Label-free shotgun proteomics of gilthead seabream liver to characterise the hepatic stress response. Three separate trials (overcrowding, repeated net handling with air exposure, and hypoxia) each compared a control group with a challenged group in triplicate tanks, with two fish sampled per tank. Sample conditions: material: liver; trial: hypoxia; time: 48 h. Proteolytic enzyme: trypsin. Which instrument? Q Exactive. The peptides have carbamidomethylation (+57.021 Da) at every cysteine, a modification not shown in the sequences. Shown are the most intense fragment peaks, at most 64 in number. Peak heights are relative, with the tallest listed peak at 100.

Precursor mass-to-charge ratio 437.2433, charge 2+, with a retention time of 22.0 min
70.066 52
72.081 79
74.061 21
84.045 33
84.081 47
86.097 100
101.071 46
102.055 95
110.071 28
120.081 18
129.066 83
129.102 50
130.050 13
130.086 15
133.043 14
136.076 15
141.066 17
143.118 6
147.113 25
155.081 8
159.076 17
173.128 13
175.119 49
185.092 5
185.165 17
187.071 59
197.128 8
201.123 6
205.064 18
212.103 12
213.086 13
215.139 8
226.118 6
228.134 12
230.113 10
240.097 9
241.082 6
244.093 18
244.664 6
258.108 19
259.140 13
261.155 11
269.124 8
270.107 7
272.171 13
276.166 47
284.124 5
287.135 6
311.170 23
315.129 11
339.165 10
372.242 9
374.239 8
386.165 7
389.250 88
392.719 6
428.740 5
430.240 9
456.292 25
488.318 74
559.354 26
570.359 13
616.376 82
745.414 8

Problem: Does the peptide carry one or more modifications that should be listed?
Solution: No modification to report.

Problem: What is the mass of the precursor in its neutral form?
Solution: By the relation M = (m/z − 1.00728) × 2, M is 872.472 Da.

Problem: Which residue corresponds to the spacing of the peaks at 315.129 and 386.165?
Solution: Measured gap 71.036 versus residue mass 71.037: a match to alanine (A).

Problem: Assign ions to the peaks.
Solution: 72.081 (imm. V) | 74.061 (imm. T) | 84.045 (imm. E-H2O) | 86.097 (imm. L/I) | 101.071 (a2) | 102.055 (imm. E) | 129.066 (b2) | 159.076 (int GE-CO) | 175.119 (y1) | 187.071 (int GE) | 197.128 (int IT-H2O) | 215.139 (int IT) | 228.134 (int GAV) | 230.113 (a3) | 240.097 (b3-H2O) | 244.093 (int GEG) | 244.664 (y4^2) | 258.108 (b3) | 259.140 (y2-NH3) | 276.166 (y2) | 287.135 (a4) | 315.129 (b4) | 386.165 (b5) | 389.250 (y3) | 392.719 (y8-H2O^2) | 488.318 (y4) | 559.354 (y5) | 616.376 (y6) | 745.414 (y7)

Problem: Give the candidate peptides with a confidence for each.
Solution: AGEGAVITR 99%

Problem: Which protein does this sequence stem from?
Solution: N-acylethanolamine-hydrolyzing acid amidase (LOC115582598, A0A671X4U9), residues 246 to 254; it is shared, with other genes numbering 1.

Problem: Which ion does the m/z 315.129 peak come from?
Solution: The signal at m/z 315.129 is annotated b4: the first 4 residues (AGEG), charge 1+.